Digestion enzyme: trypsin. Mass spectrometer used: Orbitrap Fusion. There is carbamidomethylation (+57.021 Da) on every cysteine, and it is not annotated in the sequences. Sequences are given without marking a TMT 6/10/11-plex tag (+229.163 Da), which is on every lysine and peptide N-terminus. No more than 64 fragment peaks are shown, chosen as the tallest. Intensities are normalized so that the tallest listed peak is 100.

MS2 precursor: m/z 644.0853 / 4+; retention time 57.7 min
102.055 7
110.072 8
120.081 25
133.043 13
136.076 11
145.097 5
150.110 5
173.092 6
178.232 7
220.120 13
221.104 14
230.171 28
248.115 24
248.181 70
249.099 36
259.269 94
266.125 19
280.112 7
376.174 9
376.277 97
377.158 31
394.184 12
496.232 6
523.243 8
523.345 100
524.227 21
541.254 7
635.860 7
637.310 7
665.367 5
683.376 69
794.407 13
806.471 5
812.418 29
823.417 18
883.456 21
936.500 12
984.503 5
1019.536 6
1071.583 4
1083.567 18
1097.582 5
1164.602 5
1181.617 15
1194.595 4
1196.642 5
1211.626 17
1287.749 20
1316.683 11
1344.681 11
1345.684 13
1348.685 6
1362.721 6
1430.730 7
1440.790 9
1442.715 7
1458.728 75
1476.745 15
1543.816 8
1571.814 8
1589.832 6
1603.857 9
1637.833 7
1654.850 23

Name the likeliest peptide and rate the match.
QHQFITSQYNITAECFK
Confidence: confident, 99%

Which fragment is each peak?
376.277 y1; 523.345 y2; 683.376 y3; 812.418 y4; 883.456 y5; 984.503 y6; 1097.582 y7; 1211.626 y8; 1071.583 b7; 1476.745 b10; 1589.832 b11; 665.367 y3-H2O; 794.407 y4-H2O; 1194.595 y8-NH3; 1344.681 b9-H2O; 1345.684 b9-NH3; 1458.728 b10-H2O; 1571.814 b11-H2O; 145.097 int(TA-CO); 173.092 int(TA); 266.125 int(HQ); 102.055 imm(E); 110.072 imm(H); 120.081 imm(F); 133.043 imm(C(cam)); 136.076 imm(Y); 230.171 whole tag

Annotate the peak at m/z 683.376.
m/z 683.376 corresponds to y3, i.e. the last 3 residues (CFK), charge 1+.

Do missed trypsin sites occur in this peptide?
No site was missed.

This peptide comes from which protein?
Spore coat protein F-like protein YhcQ (yhcQ, P54601), residues 65 to 81.